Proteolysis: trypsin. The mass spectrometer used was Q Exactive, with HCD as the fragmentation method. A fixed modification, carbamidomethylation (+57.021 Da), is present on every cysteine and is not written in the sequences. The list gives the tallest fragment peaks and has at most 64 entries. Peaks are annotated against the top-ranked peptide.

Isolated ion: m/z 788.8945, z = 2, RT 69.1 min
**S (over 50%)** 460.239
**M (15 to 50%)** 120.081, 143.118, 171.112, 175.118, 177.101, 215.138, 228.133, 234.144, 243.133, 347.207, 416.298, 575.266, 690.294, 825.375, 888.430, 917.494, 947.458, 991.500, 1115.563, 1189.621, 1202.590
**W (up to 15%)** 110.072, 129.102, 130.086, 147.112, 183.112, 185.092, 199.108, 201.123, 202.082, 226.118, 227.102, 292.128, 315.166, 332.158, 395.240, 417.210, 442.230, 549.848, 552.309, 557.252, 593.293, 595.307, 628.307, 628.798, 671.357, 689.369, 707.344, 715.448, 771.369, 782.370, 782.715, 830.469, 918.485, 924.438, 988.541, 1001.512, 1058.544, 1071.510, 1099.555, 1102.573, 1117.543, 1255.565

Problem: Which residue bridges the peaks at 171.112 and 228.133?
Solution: The step is 57.021; glycine (G) has residue mass 57.021 and matches it.

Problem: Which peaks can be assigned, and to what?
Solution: 147.112 y1 +K, 234.144 y2 +S, 460.239 y4 +PE, 575.266 y5 +D, 690.294 y6 +D, 888.430 y8 +VV, 1001.512 y9 +L, 1058.544 y10 +G, 1115.563 y11 +G, 1202.590 y12 +S, 171.112 b2 +VA, 228.133 b3 +G, 689.369 b8, 1117.543 b12, 129.102 y1-H2O, 130.086 y1-NH3, 442.230 y4-H2O, 557.252 y5-H2O, 671.357 b8-H2O, 143.118 a2, 199.108 internal-PE-CO, 202.082 internal-SGG, 227.102 internal-PE, 292.128 internal-GFS, 315.166 internal-SGGL, 120.081 imm. F

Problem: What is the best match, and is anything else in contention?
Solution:
  VAGFSGGLVVDDPESK [0.99]

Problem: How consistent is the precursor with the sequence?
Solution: Using the theoretical m/z of 788.8963, one obtains an error of -2.3 ppm.

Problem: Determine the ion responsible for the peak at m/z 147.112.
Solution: The annotation at m/z 147.112 is y1, which stands for the last residue (K), charge 1+.

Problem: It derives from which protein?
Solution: 18S rRNA (guanine(1575)-N(7))-methyltransferase (BUD23, P25627), residues 175 to 190.